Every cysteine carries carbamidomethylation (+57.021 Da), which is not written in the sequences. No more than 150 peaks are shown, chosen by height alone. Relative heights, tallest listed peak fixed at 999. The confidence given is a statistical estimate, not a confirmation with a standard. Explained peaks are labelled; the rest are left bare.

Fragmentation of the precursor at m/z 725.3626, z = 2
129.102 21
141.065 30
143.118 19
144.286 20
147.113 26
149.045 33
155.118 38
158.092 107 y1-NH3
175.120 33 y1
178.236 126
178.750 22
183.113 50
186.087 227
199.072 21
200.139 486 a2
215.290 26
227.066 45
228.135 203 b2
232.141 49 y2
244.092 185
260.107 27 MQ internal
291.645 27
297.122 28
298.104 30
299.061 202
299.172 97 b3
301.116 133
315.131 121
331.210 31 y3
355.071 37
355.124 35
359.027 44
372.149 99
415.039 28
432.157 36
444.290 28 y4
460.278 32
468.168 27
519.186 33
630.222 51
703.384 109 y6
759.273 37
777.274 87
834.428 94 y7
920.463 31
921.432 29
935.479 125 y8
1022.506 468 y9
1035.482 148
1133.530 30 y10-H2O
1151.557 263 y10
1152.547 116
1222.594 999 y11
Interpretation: NIAESTMMQIVGR
Posterior probability: 0.99
Molecular formula: C59H104N18O20S2
Error: -0.6 ppm
From protein: Uncharacterized protein LOC113496067 (LOC113496067, A0A7E5VRR3)
Protein positions: 1623-1635
Protein's organism: Trichoplusia ni
Measured neutral mass: 1448.711 Da

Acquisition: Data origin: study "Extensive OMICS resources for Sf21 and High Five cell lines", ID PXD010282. Organisms in this study: Spodoptera frugiperda and Trichoplusia ni. The protease used was trypsin. Processing: isotope clusters collapsed and converted to charge 1; other peaks left as measured.